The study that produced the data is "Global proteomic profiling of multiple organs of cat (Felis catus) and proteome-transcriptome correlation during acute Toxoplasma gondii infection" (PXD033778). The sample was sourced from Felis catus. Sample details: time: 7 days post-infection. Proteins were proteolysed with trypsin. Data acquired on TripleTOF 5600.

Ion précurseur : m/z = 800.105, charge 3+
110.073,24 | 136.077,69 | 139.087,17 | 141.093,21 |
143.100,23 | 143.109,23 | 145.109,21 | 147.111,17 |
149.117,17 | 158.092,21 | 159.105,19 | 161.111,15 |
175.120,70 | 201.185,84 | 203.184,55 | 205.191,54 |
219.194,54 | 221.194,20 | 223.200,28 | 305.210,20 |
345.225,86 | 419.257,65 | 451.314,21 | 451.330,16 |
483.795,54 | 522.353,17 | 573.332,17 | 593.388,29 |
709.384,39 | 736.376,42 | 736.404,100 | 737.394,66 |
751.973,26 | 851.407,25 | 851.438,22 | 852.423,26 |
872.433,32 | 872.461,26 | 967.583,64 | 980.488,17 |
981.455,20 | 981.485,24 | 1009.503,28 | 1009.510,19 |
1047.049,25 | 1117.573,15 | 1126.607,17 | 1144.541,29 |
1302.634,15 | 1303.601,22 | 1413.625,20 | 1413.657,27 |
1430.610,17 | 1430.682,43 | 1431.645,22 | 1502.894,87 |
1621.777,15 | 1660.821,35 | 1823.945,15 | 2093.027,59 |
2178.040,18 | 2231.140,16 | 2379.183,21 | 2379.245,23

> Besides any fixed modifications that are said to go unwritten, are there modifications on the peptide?
Yes - an iTRAQ 8-plex tag on the N-terminus and an iTRAQ 8-plex tag on K15.

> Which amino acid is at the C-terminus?
Lysine (K)

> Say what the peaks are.
y1 (451.314); y2 (522.353); y3 (593.388); b3 (709.384); b4 (872.433); b5 (1009.503); b10 (1621.777); y4-17(2+) (345.225); imm H (110.073); imm Y (136.077); intact tag (305.210)

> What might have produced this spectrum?
[iTRAQ8plex]-FQEYHIQQNEALAAK[iTRAQ8plex]
Match confidence: 99%
Not ruled out: none close

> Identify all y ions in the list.
y1, y2 and y3.

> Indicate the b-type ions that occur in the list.
b3, b4, b5 and b10.